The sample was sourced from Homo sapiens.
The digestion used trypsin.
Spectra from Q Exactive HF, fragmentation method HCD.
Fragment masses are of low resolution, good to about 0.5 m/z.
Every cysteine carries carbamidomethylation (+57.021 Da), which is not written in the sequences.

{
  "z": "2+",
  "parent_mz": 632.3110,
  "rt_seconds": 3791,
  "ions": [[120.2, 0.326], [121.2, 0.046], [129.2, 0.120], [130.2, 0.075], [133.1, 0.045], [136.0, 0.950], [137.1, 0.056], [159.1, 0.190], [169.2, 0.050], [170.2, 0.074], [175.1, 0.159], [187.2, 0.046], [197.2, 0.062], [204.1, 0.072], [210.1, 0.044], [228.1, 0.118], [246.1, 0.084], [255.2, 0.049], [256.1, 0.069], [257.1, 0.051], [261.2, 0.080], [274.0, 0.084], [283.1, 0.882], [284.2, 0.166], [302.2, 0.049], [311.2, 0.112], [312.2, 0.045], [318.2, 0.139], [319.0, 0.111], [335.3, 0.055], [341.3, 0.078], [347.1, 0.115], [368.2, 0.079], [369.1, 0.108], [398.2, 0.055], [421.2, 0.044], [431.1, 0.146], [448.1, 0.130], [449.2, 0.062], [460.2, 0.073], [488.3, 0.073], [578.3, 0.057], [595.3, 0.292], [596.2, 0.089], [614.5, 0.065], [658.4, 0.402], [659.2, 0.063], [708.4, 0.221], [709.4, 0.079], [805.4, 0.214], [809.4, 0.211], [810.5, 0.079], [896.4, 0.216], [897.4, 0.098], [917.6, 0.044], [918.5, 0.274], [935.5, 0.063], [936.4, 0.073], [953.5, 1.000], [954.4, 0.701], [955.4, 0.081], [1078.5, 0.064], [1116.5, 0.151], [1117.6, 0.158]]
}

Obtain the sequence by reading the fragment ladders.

The 2+ precursor ion, m/z 632.3110, has neutral mass 1262.607 Da.

y-ion series, C-terminus onward, starting at 19.018 (water plus a proton):
y1 175.1: +156.1 = R
y2 335.3: +160.2 = C(+57.02)
y3 448.1: +112.8 = L/I
y4 595.3: +147.2 = F
y5 708.4: +113.1 = L/I
y6 809.4: +101.0 = T
y7 896.4: +87.0 = S
y8 953.5: +57.1 = G
y9 1116.5: +163.0 = Y
Mass difference, last y ion to MH+: 147.1 = F

b ladder as read from the N-terminus, with a proton (1.007) as the base:
b2 311.2: +310.2 = a gap consistent with F + Y, or M(+15.99) + Y
b3 368.2: +57.0 = G

Record: peptide FYGSTLFLCR, matched; mass 1262.612 Da, calculated. Caveat: nothing in these steps tells L from I.

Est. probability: 0.99
What each peak is:
- 136.0: Y immonium
- 175.1: y1
- 283.1: a2
- 311.2: b2
- 318.2: y2-NH3
- 335.3: y2
- 368.2: b3
- 431.1: y3-NH3
- 448.1: y3
- 578.3: y4-NH3
- 595.3: y4
- 596.2: y4 isotope
- 708.4: y5
- 709.4: y5 isotope
- 809.4: y6
- 810.5: y6 isotope
- 896.4: y7
- 897.4: y7 isotope
- 935.5: y8-H2O
- 936.4: y8-NH3
- 953.5: y8
- 954.4: y8 isotope
- 1116.5: y9